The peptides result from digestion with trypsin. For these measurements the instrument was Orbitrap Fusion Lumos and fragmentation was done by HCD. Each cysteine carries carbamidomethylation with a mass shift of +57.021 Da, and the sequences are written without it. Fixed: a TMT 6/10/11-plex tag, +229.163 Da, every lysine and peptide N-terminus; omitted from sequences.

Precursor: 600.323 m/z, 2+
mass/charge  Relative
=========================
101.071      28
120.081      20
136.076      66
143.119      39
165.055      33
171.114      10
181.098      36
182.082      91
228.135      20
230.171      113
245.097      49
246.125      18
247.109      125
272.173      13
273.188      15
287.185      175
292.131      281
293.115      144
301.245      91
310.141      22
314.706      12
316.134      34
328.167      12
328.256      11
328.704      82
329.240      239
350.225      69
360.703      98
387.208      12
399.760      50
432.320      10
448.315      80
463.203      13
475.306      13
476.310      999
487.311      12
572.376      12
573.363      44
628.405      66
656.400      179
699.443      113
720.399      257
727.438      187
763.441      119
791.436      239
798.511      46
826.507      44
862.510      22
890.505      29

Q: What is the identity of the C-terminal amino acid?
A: Tyrosine [Y].

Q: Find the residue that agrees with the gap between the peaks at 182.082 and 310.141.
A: The separation is 128.059, consistent with glutamine (Q) at residue mass 128.059.

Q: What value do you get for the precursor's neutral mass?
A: Using (m/z − 1.00728) × 2, the mass is 1198.631 Da.

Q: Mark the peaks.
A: y1 = 182.08 | y2 = 310.14 | b1 = 329.24 | b2 = 476.31 | b3 = 573.36 | b4 = 720.40 | b5 = 791.44 | b6 = 890.51 | y2-H2O = 292.13 | y2-NH3 = 293.12 | b4-CH4SO = 656.40 | b5-CH4SO = 727.44 | b6-CH4SO = 826.51 | a1 = 301.25 | a2 = 448.32 | a5 = 763.44 | a6 = 862.51 | internal-AV-CO = 143.12 | internal-AV = 171.11 | internal-VQ = 228.14 | internal-PM(+15.99) = 245.10 | internal-PM(+15.99)A = 316.13 | internal-FPM(+15.99)A = 463.20 | Imm-Q = 101.07 | Imm-F = 120.08 | Imm-Y = 136.08 | intact tag = 230.17

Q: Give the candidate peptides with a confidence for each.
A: {"VFPM(+15.99)AVQY": 0.99}

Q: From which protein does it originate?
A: Dihydropteroate synthase DHPS (Dhaf_2792, B8FX97), residues 110 to 117.

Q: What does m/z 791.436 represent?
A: m/z 791.436 represents b5, namely the first 5 residues (VFPMA), charge 1+.